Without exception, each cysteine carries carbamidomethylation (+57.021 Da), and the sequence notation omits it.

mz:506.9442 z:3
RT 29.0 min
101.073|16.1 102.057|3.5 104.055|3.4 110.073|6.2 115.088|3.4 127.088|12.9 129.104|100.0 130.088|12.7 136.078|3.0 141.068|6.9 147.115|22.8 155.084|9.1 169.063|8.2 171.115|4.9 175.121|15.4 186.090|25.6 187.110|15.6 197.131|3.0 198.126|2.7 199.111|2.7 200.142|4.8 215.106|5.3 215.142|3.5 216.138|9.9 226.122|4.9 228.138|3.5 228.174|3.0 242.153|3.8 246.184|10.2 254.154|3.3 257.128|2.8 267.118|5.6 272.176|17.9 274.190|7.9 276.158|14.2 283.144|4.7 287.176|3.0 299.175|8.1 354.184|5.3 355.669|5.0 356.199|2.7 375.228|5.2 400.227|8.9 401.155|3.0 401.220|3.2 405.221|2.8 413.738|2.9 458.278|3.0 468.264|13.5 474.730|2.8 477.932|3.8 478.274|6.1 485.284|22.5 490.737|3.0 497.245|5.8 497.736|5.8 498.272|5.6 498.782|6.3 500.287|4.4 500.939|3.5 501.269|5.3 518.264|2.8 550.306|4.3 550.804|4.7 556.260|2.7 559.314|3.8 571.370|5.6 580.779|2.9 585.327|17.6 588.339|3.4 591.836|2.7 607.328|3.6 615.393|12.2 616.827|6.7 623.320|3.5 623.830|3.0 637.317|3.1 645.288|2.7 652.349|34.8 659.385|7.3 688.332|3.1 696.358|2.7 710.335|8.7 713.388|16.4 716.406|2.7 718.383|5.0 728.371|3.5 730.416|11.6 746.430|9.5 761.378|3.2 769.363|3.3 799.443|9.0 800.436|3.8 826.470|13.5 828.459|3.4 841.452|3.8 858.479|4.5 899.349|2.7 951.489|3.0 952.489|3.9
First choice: SKADQDKMGQALVK
Assignment confidence: almost certain, 99%
Modifications: none
Elemental formula: C63H111N19O22S
Calculated mass: 1517.7872 Da
Precursor error: +15.5 ppm
Backbone bonds with an ion: 10 of 13
Protein's organism: Brochothrix thermosphacta
Stretches of unproven order: Q5-D6, G9-A11
Peak annotations: 147.115 is y1, 246.184 is y2, 615.393 is y6, 746.430 is y7, 559.314 is y10^2+, 616.827 is y11^2+, 652.349 is y12^2+, 477.932 is y13^3+, 216.138 is b2, 287.176 is b3, 645.288 is b6, 580.779 is b11^2+, 637.317 is b12^2+, 129.104 is y1-H2O, 130.088 is y1-NH3, 228.174 is y2-H2O, 550.306 is y10-H2O^2+, 550.804 is y10-NH3^2+, 198.126 is b2-H2O, 199.111 is b2-NH3, 500.939 is parent-H2O^3+, 501.269 is parent-NH3^3+, 257.128 is internal GQA, 101.073 is Imm-Q, 104.055 is Imm-M

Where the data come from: Experimental condition: material: bacterial cells; medium: meat simulation medium; time: exponential growth phase. enzyme=trypsin. Fragmentation: HCD; instrument: Q Exactive HF-X.